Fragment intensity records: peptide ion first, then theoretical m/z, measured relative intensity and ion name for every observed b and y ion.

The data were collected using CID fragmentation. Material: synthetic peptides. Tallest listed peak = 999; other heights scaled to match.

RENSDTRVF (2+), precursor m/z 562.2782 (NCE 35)
(430.20, 160) b(7)++ / (479.74, 70) b(8)++ / (487.23, 10) b(4)+ / (522.30, 999) y(4)+ / (602.25, 969) b(5)+ / (703.30, 10) b(6)+ / (838.41, 10) y(7)+ / (967.45, 20) y(8)+

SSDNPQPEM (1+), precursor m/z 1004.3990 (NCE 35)
(376.15, 300) y(3)+ / (404.14, 120) b(4)+ / (501.19, 70) b(5)+ / (504.21, 10) y(4)+ / (601.27, 589) y(5)+ / (629.25, 999) b(6)+ / (715.31, 90) y(6)+ / (726.31, 40) b(7)+ / (830.33, 20) y(7)+ / (855.35, 300) b(8)+

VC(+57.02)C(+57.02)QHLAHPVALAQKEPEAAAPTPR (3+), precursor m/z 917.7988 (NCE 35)
(420.14, 20) b(3)+ / (455.24, 20) y(9)++ / (470.27, 80) y(4)+ / (503.72, 30) b(8)++ / (541.31, 70) y(5)+ / (548.20, 20) b(4)+ / (552.25, 30) b(9)++ / (583.81, 70) y(11)++ / (601.78, 80) b(10)++ / (612.35, 70) y(6)+ /
(637.30, 210) b(11)++ / (647.84, 30) y(12)++ / (683.38, 190) y(7)+ / (685.25, 130) b(5)+ / (693.84, 230) b(12)++ / (729.36, 250) b(13)++ / (739.90, 60) y(14)++ / (775.42, 70) y(15)++ / (793.39, 360) b(14)++ / (798.34, 240) b(6)+ /
(812.43, 40) y(8)+ / (824.95, 50) y(16)++ / (857.44, 380) b(15)++ / (869.38, 210) b(7)+ / (873.48, 440) y(17)++ / (909.48, 999) y(9)+ / (942.01, 190) y(18)++ / (970.49, 20) b(17)++ / (977.53, 370) y(19)++ / (1006.43, 370) b(8)+ /
(1034.07, 230) y(20)++ / (1035.01, 180) b(18)++ / (1038.52, 559) y(10)+ / (1070.52, 40) b(19)++ / (1102.60, 210) y(21)++ / (1103.49, 150) b(9)+ / (1106.04, 70) b(20)++ / (1141.56, 150) b(21)++ / (1166.62, 230) y(11)+ / (1202.56, 80) b(10)+ /
(1240.61, 20) b(23)++ / (1246.65, 80) y(23)++ / (1273.59, 60) b(11)+ / (1294.68, 110) y(12)+ / (1365.71, 80) y(13)+ / (1386.68, 80) b(12)+ / (1457.71, 100) b(13)+ / (1478.80, 10) y(14)+ / (1549.83, 20) y(15)+ / (1585.77, 50) b(14)+ /
(1713.87, 10) b(15)+

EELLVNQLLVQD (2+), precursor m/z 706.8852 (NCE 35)
(262.10, 120) y(2)+ / (361.17, 100) y(3)+ / (372.18, 50) b(3)+ / (474.26, 90) y(4)+ / (485.26, 80) b(4)+ / (584.33, 789) b(5)+ / (587.34, 90) y(5)+ / (698.37, 120) b(6)+ / (715.40, 20) y(6)+ / (826.43, 100) b(7)+ /
(829.44, 999) y(7)+ / (928.51, 90) y(8)+ / (939.51, 150) b(8)+ / (1041.59, 50) y(9)+ / (1052.60, 300) b(9)+ / (1151.67, 390) b(10)+